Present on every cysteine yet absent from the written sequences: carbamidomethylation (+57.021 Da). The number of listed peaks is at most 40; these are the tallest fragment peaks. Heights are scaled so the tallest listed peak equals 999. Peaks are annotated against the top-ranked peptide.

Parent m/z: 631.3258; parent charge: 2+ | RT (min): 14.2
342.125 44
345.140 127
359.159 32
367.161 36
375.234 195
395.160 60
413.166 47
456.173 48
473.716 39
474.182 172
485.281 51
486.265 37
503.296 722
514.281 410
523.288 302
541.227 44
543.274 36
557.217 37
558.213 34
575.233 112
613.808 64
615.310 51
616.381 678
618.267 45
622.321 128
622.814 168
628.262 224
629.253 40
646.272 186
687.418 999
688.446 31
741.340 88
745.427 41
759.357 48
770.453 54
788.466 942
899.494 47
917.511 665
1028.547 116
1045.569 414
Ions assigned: 375.234: y3; 503.296: y4; 616.381: y5; 687.418: y6; 788.466: y7; 917.511: y8; 1045.569: y9; 523.288: y9^2+; 345.140: b3; 474.182: b4; 575.233: b5; 646.272: b6; 759.357: b7; 485.281: y4-H2O; 486.265: y4-NH3; 770.453: y7-H2O; 899.494: y8-H2O; 1028.547: y9-NH3; 514.281: y9-H2O^2+; 456.173: b4-H2O; 557.217: b5-H2O; 628.262: b6-H2O; 741.340: b7-H2O; 622.321: precursor-H2O^2+; 622.814: precursor-NH3^2+; 359.159: internal-QET
Matches:
- SEQETAIQSIR: 99%
Chemical formula: C51H88N16O21
Backbone bonds with an ion: 7 of 10
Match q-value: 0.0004
Order not shown by the fragments: S1-E2, S9-R11

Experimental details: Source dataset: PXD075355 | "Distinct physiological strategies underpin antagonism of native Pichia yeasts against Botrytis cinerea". The study's record names Pichia kudriavzevii and Pichia kluyveri. Tryptic peptides (200 ng) separated on nanoElute C18 column with 20-min gradient; timsTOF Pro 2, DDA-PASEF, m/z 100–1700, label-free; identification with PEAKS. Sample conditions: material: cells from culture; treatment: mono-culture. The enzyme used for digestion was trypsin. MS/MS acquired on timsTOF Pro.